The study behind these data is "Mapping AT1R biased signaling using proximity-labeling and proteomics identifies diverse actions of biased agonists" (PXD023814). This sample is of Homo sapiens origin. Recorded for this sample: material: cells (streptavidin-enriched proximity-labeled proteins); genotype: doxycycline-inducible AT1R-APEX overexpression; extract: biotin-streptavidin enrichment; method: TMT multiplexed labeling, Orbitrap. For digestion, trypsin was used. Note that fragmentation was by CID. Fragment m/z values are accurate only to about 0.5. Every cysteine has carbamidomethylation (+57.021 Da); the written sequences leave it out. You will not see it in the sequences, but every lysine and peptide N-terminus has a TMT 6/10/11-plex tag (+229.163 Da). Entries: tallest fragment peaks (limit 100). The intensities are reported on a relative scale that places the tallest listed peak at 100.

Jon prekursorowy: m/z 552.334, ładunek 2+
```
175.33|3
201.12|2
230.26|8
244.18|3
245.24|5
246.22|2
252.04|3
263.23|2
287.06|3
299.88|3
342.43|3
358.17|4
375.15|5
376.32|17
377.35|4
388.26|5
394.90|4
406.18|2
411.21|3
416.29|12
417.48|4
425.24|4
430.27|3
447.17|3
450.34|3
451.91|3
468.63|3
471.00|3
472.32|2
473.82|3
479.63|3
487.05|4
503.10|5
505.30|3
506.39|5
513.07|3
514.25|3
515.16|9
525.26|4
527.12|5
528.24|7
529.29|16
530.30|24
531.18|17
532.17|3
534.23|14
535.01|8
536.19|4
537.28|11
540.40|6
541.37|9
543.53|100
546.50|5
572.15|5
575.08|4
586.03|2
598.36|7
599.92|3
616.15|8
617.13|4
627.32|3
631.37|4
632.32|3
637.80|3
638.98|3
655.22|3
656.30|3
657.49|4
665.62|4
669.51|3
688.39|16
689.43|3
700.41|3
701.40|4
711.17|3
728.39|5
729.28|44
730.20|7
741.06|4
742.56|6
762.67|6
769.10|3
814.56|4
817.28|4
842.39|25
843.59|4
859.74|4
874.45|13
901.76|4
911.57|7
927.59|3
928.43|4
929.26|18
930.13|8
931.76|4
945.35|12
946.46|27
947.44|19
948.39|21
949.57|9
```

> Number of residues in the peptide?
Residues: 8.

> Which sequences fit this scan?
GEVTLLSR
Estimated confidence: 99%

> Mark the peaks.
b1 at 287.06 | y3 at 375.15 | b2 at 416.29 | b2 13C at 417.48 | b3 at 515.16 | prec-H2O 2+ at 543.53 | b4 at 616.15 | y6 at 688.39 | y6 13C at 689.43 | b5 at 729.28 | b5 13C at 730.20 | y7 at 817.28 | b6 at 842.39 | b7 at 929.26 | b7 13C at 930.13

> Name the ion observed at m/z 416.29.
Ion b2 is the peak at m/z 416.29: the first 2 residues (GE), charge 1+.

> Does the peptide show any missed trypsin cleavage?
None.

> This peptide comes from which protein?
eIF-2-alpha kinase GCN2 (EIF2AK4, Q9P2K8), residues 635 to 642.

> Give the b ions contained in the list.
b1, b2, b3, b4, b5, b6 and b7.